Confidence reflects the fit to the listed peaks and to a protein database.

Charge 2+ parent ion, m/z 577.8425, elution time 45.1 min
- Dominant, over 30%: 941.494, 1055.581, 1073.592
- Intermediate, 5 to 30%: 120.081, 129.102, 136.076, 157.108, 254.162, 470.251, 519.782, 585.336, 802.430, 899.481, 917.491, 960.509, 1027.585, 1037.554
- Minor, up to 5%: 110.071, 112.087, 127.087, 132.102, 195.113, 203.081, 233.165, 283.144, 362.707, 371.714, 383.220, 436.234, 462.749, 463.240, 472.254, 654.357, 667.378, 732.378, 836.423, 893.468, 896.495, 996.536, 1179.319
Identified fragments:
| m/z | ion |
|---|---|
| 132.102 | y(1) +L |
| 667.378 | b(7) |
| 127.087 | a(2) |
Peptide: GPDKGLVKEVL
Confidence: 55%
Precursor neutral mass: 1153.670 Da

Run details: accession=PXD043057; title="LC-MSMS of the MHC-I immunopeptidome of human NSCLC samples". Sample source (organism): Homo sapiens. The sample: material: lung tumor tissue; clinical group: non-small cell lung carcinoma; extract: MHC class I immunoprecipitation (W6/32), eluted peptides. Measurement was carried out with no protease digestion. The instrument used was orbitrap.